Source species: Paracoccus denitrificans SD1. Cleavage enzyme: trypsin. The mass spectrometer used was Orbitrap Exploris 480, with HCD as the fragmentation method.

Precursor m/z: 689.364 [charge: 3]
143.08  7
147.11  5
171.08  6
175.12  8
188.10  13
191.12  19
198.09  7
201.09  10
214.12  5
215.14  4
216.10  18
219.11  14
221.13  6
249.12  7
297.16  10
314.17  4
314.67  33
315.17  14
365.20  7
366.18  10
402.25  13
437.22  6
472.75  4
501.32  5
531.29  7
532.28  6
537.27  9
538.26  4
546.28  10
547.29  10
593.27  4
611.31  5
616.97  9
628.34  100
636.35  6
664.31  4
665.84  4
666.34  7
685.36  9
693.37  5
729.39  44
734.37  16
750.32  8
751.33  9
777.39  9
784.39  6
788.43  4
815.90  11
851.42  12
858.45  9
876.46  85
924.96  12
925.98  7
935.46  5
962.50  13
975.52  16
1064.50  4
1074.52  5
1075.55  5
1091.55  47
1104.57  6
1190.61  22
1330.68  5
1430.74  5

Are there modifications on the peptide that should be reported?
None.

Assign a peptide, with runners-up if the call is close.
NTVLAHGPTAEVFTPENLR
ID confidence: fairly high
Other contenders: none

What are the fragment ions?
175.12 y1 | 402.25 y3 | 531.29 y4 | 628.34 y5 | 314.67 y5²⁺ | 729.39 y6 | 365.20 y6²⁺ | 876.46 y7 | 975.52 y8 | 1104.57 y9 | 1430.74 y13 | 784.39 y14²⁺ | 925.98 y17²⁺ | 216.10 b2 | 636.35 b6 | 693.37 b7 | 962.50 b10 | 1091.55 b11 | 546.28 b11²⁺ | 1190.61 b12 | 611.31 y5-NH3 | 858.45 y7-H2O | 198.09 b2-H2O | 297.16 b3-H2O | 472.75 b10-H2O²⁺ | 1074.52 b11-NH3 | 537.27 b11-H2O²⁺ | 188.10 a2 | 201.09 int AE | 221.13 int FT-CO | 249.12 int FT

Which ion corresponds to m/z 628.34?
You are looking at y5 at m/z 628.34, which corresponds to the last 5 residues (PENLR), charge 1+.